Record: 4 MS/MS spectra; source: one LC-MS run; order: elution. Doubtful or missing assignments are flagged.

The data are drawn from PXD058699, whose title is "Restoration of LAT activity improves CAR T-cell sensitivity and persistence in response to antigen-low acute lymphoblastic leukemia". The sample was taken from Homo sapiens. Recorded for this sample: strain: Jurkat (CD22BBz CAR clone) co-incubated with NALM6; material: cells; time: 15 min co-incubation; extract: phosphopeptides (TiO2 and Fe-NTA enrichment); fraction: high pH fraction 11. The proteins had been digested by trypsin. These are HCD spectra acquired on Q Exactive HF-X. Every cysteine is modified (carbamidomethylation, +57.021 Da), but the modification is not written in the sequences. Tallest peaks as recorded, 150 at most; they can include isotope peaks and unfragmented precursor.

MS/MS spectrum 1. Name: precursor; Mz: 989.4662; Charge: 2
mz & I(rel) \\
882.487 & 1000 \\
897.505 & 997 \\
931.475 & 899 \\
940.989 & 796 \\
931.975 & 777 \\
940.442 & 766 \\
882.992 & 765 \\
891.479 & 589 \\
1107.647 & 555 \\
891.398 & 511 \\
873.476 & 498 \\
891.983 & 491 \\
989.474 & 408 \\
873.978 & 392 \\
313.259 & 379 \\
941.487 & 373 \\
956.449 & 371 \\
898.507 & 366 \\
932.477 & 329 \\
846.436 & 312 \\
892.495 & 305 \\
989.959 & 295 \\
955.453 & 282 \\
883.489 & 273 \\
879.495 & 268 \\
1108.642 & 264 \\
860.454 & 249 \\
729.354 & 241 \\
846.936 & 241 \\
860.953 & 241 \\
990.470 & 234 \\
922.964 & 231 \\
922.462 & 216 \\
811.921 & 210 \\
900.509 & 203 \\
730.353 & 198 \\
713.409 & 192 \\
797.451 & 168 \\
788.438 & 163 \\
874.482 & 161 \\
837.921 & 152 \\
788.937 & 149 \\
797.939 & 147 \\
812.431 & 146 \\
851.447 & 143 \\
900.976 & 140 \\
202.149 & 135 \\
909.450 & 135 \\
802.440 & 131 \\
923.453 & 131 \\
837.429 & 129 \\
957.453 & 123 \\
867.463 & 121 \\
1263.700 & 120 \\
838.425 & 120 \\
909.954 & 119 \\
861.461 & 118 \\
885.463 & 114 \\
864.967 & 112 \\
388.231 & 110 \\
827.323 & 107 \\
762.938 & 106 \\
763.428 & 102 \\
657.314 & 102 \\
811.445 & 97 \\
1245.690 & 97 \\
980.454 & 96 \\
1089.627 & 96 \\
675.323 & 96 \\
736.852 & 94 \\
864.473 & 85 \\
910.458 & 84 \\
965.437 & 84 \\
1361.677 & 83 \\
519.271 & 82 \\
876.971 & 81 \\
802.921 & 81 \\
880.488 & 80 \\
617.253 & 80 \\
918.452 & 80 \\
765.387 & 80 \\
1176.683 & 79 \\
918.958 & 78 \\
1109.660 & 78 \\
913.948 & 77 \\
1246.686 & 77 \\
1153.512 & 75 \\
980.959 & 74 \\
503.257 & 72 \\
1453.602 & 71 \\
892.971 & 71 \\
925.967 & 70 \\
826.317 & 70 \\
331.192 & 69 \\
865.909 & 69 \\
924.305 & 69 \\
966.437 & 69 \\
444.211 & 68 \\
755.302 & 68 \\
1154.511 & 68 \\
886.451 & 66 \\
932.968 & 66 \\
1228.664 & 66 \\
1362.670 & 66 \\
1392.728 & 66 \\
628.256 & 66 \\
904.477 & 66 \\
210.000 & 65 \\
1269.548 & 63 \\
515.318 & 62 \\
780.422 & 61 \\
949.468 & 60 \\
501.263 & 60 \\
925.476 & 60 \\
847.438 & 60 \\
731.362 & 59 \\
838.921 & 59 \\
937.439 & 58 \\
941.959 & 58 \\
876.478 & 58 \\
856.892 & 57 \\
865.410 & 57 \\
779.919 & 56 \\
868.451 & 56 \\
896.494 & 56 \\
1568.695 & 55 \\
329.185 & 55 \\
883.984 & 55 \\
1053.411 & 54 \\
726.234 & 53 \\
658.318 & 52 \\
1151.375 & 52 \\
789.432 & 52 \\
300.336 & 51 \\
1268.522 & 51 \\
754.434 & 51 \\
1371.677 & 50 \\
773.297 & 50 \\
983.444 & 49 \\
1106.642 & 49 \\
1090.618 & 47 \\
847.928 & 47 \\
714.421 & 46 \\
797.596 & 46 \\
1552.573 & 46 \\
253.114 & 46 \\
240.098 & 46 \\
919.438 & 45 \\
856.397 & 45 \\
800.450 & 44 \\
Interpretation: TSS[Phospho]K[Label:2H(4)]ESS[Phospho]PIPSPTSDR[Label:13C(6)]K[Label:2H(4)], weak; TSS[Phospho]K[Label:2H(4)]ES[Phospho]SPIPSPTSDR[Label:13C(6)]K[Label:2H(4)], very weak; T[Phospho]SSK[Label:2H(4)]ESS[Phospho]PIPSPTSDR[Label:13C(6)]K[Label:2H(4)], very weak
Protein: Spectrin beta chain, non-erythrocytic 1 (SPTBN1, Q01082) | Taxon: Homo sapiens
What each peak is for the leading candidate: 313.259 (y2) | 515.318 (y4) | 519.271 (b5-H3PO4) | 617.253 (b5) | 713.409 (y6) | 736.852 (y13-H2O²⁺) | 762.938 (y14-H3PO4²⁺) | 773.297 (b7-H3PO4) | 800.450 (y7) | 802.921 (y14-H2O²⁺) | 811.921 (y14²⁺) | 846.436 (y15-H3PO4²⁺) | 846.936 (y15-H3PO4²⁺ M+1) | 847.438 (y15-H3PO4²⁺ M+2) | 865.410 (b16-H3PO4²⁺) | 865.909 (b16-H3PO4²⁺ M+1) | 879.495 (y8-H2O) | 897.505 (y8) | 898.507 (y8 M+1) | 980.454 (prec-H2O²⁺) | 980.959 (prec-H2O²⁺ M+1) | 983.444 (b9-H3PO4) | 1089.627 (y10-H2O) | 1107.647 (y10) | 1108.642 (y10 M+1) | 1176.683 (y11-H3PO4) | 1263.700 (y12-H3PO4) | 1361.677 (y12) | 1362.670 (y12 M+1) | 1392.728 (y13-H3PO4)

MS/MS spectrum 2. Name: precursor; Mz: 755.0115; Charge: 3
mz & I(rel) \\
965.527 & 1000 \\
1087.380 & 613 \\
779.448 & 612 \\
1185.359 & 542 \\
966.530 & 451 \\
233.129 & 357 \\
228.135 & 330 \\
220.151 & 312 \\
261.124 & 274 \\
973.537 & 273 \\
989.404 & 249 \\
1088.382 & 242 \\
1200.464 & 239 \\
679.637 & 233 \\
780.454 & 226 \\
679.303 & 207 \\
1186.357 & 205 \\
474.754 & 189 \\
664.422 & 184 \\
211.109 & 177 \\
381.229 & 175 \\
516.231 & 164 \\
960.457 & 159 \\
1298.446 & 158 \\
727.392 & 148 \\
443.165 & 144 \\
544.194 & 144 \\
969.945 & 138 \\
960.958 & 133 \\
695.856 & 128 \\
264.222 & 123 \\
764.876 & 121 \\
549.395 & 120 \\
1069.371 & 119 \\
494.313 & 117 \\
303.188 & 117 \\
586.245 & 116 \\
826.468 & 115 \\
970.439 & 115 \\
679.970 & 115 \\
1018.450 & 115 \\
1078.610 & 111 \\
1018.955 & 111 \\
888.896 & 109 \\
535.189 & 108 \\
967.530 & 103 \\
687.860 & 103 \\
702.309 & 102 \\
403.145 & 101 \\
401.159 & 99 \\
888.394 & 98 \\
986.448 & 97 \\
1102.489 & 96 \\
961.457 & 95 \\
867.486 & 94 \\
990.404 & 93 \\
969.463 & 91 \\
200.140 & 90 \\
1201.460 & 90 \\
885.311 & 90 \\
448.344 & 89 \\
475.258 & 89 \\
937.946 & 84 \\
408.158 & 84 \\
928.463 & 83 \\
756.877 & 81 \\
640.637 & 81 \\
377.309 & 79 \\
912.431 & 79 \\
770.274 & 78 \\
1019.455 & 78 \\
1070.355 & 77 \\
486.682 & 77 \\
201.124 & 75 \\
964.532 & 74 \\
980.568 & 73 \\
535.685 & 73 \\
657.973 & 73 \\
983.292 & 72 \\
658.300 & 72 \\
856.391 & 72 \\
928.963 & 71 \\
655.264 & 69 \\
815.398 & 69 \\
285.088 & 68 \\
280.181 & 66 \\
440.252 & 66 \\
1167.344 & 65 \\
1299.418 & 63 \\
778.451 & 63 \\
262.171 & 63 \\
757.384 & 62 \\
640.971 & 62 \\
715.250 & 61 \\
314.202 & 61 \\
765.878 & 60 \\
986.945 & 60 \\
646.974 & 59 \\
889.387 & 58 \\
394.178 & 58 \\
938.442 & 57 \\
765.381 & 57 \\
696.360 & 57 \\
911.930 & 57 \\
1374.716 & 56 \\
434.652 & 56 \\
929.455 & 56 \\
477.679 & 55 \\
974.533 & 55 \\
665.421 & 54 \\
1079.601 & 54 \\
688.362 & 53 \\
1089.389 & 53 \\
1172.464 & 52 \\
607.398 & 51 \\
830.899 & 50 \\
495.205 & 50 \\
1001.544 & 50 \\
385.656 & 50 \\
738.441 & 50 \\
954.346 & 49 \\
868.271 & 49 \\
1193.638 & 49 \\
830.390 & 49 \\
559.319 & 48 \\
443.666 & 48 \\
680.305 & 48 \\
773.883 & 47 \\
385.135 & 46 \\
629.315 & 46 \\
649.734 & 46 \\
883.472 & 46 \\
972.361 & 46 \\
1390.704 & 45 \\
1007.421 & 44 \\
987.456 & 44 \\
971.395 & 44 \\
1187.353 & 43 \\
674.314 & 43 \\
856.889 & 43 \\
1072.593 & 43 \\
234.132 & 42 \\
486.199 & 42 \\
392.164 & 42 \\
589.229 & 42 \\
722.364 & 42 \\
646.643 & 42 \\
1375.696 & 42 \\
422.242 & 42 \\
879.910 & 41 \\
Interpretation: INPYM[Oxidation]SS[Phospho]PCHIEMILTEK[Label:2H(4)], moderate; INPYM[Oxidation]S[Phospho]SPCHIEMILTEK[Label:2H(4)], very weak
Protein: Large ribosomal subunit protein uL22 (RPL17, P18621) | Taxon: Homo sapiens
What each peak is for the leading candidate: 200.140 (a2) | 211.109 (b2-NH3) | 228.135 (b2) | 262.171 (y2-H2O) | 280.181 (y2) | 381.229 (y3) | 494.313 (y4) | 559.319 (y9²⁺) | 607.398 (y5) | 679.303 (y16³⁺) | 679.637 (y16³⁺ M+1) | 679.970 (y16³⁺ M+2) | 680.305 (y16³⁺ M+3) | 687.860 (y11²⁺) | 688.362 (y11²⁺ M+1) | 738.441 (y6) | 856.391 (y14-CH4SO²⁺) | 856.889 (y14-CH4SO²⁺ M+1) | 867.486 (y7) | 888.394 (y14²⁺) | 888.896 (y14²⁺ M+1) | 969.463 (y16-H3PO4²⁺) | 980.568 (y8) | 986.448 (y16-CH4SO²⁺) | 986.945 (y16-CH4SO²⁺ M+1) | 1018.450 (y16²⁺) | 1018.955 (y16²⁺ M+1) | 1019.455 (y16²⁺ M+2) | 1374.716 (y11)

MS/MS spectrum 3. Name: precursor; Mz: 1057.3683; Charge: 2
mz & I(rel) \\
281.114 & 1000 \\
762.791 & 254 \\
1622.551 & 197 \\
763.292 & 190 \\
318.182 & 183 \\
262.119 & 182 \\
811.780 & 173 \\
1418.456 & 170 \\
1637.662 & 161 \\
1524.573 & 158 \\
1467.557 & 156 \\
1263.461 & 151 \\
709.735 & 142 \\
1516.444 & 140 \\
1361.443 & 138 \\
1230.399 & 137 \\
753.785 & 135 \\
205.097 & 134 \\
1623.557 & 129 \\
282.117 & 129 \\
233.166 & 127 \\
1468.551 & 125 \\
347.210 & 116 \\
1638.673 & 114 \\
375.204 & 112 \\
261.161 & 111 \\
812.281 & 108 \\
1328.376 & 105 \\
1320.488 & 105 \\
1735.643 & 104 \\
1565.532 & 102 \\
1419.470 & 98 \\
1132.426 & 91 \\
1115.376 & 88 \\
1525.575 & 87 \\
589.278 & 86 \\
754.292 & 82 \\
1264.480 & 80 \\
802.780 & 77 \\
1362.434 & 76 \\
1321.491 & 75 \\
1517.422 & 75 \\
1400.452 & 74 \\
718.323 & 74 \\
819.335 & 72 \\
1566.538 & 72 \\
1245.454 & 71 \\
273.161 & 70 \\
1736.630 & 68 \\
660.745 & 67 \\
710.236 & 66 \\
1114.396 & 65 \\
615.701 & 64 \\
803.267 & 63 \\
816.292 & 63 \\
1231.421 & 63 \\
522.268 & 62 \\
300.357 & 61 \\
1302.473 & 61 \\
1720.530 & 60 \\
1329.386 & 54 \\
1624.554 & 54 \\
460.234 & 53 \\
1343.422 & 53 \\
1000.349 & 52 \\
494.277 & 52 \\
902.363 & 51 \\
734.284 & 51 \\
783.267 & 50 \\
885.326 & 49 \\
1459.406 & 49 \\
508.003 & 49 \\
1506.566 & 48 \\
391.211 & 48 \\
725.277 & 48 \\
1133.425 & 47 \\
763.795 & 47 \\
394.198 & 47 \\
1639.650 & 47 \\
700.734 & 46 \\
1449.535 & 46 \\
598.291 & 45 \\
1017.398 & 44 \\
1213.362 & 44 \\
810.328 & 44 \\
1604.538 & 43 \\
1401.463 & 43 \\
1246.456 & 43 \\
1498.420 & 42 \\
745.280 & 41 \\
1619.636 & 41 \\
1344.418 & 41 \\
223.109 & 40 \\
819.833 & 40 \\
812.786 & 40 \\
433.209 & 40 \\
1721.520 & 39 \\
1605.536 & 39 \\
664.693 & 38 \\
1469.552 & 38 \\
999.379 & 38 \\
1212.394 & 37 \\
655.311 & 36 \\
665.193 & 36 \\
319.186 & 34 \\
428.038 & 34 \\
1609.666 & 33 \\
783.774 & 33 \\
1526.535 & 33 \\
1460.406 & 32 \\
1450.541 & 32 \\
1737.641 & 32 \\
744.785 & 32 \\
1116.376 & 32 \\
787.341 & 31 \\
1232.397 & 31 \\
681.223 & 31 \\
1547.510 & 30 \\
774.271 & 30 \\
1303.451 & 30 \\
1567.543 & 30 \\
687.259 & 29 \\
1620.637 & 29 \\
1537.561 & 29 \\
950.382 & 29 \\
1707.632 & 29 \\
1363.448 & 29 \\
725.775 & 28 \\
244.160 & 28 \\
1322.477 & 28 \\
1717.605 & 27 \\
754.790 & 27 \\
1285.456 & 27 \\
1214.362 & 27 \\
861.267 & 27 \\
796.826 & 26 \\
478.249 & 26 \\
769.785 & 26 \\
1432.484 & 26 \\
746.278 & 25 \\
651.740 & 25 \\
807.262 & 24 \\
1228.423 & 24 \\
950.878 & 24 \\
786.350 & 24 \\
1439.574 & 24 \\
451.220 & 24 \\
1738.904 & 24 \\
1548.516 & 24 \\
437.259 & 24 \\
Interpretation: K[Label:2H(4)]EES[Phospho]EES[Phospho]DDDMGFGLFD, very strong
Matched intensity: 51% | Bond coverage: 10 of 16 | Residues the ladder does not order: K1-E3, S4-E5, S7-D9, F16-D17
What each peak is: 205.097 (internal GF) | 233.166 (internal LF-CO) | 244.160 (b2-H2O) | 261.161 (internal LF) | 262.119 (internal GFG) | 281.114 (y2) | 282.117 (y2 M+1) | 318.182 (internal FGL) | 319.186 (internal FGL M+1) | 375.204 (internal GFGL) | 391.211 (b3) | 394.198 (y3) | 433.209 (y4-H2O) | 451.220 (y4) | 460.234 (b4-H3PO4) | 589.278 (b5-H3PO4) | 598.291 (y5) | 615.701 (b10-H3PO4²⁺) | 655.311 (y6) | 664.693 (b10²⁺) | 665.193 (b10²⁺ M+1) | 681.223 (b11-H3PO4²⁺) | 687.259 (b5) | 709.735 (b12-H3PO4²⁺) | 710.236 (b12-H3PO4²⁺ M+1) | 718.323 (b6-H3PO4) | 783.267 (b13-H3PO4²⁺) | 783.774 (b13-H3PO4²⁺ M+1) | 786.350 (y7) | 811.780 (b14-H3PO4²⁺) | 812.281 (b14-H3PO4²⁺ M+1) | 812.786 (b14-H3PO4²⁺ M+2) | 816.292 (b6) | 885.326 (b7-H3PO4) | 1000.349 (b8-H3PO4) | 1115.376 (b9-H3PO4) | 1116.376 (b9-H3PO4 M+1) | 1213.362 (b9) | 1214.362 (b9 M+1) | 1230.399 (b10-H3PO4) | 1328.376 (b10) | 1329.386 (b10 M+1) | 1361.443 (b11-H3PO4) | 1418.456 (b12-H3PO4) | 1419.470 (b12-H3PO4 M+1) | 1459.406 (b11) | 1460.406 (b11 M+1) | 1498.420 (b12-H2O) | 1516.444 (b12) | 1565.532 (b13-H3PO4) | 1566.538 (b13-H3PO4 M+1) | 1567.543 (b13-H3PO4 M+2) | 1622.551 (b14-H3PO4) | 1623.557 (b14-H3PO4 M+1) | 1624.554 (b14-H3PO4 M+2) | 1720.530 (b14) | 1721.520 (b14 M+1) | 1735.643 (b15-H3PO4)

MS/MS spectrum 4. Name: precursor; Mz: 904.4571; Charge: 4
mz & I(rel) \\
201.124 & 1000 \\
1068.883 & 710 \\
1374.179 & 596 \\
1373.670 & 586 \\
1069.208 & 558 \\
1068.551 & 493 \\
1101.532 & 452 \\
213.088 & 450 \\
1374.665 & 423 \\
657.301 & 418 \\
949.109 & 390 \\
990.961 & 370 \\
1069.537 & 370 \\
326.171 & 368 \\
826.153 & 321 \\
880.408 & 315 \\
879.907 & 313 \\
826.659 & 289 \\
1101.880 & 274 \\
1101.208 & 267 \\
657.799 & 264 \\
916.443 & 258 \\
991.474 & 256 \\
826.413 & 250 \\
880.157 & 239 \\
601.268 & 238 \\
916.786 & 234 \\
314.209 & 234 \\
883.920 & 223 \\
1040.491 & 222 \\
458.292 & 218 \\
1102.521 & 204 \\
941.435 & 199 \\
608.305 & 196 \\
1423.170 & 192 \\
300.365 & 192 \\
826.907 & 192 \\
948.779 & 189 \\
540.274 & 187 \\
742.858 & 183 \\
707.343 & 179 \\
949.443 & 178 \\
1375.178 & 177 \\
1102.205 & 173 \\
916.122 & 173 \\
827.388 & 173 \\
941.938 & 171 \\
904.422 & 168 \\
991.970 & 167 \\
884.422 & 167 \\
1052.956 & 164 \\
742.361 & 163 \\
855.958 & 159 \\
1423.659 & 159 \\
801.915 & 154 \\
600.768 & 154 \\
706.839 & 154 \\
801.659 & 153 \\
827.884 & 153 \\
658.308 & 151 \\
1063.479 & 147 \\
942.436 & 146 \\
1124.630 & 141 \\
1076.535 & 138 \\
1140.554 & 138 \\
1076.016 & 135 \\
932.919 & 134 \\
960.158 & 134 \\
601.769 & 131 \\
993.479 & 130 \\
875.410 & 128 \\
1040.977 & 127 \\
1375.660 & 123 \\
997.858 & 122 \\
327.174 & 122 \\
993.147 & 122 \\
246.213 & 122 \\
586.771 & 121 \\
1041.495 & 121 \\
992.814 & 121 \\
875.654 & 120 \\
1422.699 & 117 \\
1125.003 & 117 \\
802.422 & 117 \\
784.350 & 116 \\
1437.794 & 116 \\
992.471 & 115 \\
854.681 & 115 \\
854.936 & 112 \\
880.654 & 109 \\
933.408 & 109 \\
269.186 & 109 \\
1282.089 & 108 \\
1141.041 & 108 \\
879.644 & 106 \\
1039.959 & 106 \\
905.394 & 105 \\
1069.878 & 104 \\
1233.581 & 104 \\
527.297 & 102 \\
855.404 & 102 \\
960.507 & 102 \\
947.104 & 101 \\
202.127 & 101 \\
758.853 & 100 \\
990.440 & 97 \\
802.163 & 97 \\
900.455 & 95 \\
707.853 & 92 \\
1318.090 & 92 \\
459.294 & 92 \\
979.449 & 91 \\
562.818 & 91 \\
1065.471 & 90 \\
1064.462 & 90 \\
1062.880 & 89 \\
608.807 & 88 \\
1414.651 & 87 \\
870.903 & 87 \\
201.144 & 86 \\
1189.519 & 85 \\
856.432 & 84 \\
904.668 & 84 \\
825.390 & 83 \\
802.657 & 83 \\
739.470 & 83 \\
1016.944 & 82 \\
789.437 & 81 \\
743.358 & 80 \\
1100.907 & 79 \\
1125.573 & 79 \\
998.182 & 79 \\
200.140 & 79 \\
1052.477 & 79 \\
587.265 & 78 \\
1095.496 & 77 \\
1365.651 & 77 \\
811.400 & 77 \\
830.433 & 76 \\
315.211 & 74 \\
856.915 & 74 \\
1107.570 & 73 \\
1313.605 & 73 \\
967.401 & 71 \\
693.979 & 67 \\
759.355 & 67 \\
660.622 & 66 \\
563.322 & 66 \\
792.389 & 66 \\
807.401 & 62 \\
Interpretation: SLIPDIK[Label:2H(4)]PLAGQEAVVDLHADDSR[Label:13C(6)]IS[Phospho]EDETER[Label:13C(6)], weak; SLIPDIK[Label:2H(4)]PLAGQEAVVDLHADDS[Phospho]R[Label:13C(6)]ISEDETER[Label:13C(6)], very weak
Protein: Apoptotic chromatin condensation inducer in the nucleus (ACIN1, Q9UKV3) | Taxon: Homo sapiens
What each peak is for the leading candidate: 201.124 (b2) | 202.127 (b2 M+1) | 314.209 (b3) | 315.211 (b3 M+1) | 326.171 (internal IPD) | 327.174 (internal IPD M+1) | 458.292 (internal PDIK[Label:2H(4)]) | 459.294 (internal PDIK[Label:2H(4)] M+1) | 540.274 (y4) | 608.305 (y10-H3PO4²⁺) | 608.807 (y10-H3PO4²⁺ M+1) | 657.301 (y10²⁺) | 657.799 (y10²⁺ M+1) | 660.622 (y16³⁺) | 758.853 (y13-H3PO4²⁺) | 759.355 (y13-H3PO4²⁺ M+1) | 784.350 (y6) | 826.153 (y29⁴⁺) | 827.388 (y14-H3PO4²⁺) | 827.884 (y14-H3PO4²⁺ M+1) | 883.920 (y15-H3PO4²⁺) | 884.422 (y15-H3PO4²⁺ M+1) | 916.443 (y24³⁺) | 932.919 (y15²⁺) | 941.435 (y16-H3PO4²⁺) | 941.938 (y16-H3PO4²⁺ M+1) | 942.436 (y16-H3PO4²⁺ M+2) | 948.779 (y25³⁺) | 949.109 (y25³⁺ M+1) | 949.443 (y25³⁺ M+2) | 990.440 (y16²⁺) | 990.961 (y17-H3PO4²⁺) | 1039.959 (y17²⁺) | 1040.491 (y18-H3PO4²⁺) | 1076.016 (y19-H3PO4²⁺) | 1101.208 (y29³⁺) | 1125.003 (y19²⁺) | 1140.554 (y20-H3PO4²⁺) | 1189.519 (y20²⁺) | 1282.089 (y22²⁺) | 1313.605 (y10) | 1365.651 (y24-NH3²⁺) | 1373.670 (y25-H3PO4²⁺) | 1374.179 (y25-H3PO4²⁺ M+1)